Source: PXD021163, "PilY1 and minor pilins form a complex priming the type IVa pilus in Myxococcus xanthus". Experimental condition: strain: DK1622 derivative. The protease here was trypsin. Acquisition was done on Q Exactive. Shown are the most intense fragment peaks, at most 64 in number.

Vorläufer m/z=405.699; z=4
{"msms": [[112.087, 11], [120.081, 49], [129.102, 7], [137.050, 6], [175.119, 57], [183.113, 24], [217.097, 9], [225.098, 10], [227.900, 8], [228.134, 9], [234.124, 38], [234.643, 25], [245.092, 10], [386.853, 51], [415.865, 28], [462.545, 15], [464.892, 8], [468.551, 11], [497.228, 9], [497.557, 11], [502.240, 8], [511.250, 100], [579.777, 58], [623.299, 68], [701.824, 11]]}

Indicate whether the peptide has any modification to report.
No, none to report.

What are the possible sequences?
LNFSHGTHEEHRR
Confidence: very strong
Other candidates: none in contention

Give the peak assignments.
112.087 = imm(R-NH3) | 120.081 = imm(F) | 175.119 = y1 | 225.098 = int. SH | 228.134 = b2 | 234.643 = y3^2 | 386.853 = y9^3 | 415.865 = y10^3 | 464.892 = y11^3 | 502.240 = y8-H2O^2 | 511.250 = y8^2 | 579.777 = y9^2 | 623.299 = y10^2

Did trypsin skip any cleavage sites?
The chain stayed uncut after R12, which makes 1.

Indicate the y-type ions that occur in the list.
y1, y3, y8, y9, y10 and y11.

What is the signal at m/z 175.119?
That peak, m/z 175.119, is y1: the last residue (R), charge 1+.

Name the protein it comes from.
Pyruvate kinase (BHS09_17295, A0AAE6G0M3), residues 33 to 45 (not unique: other genes encoding it, 1).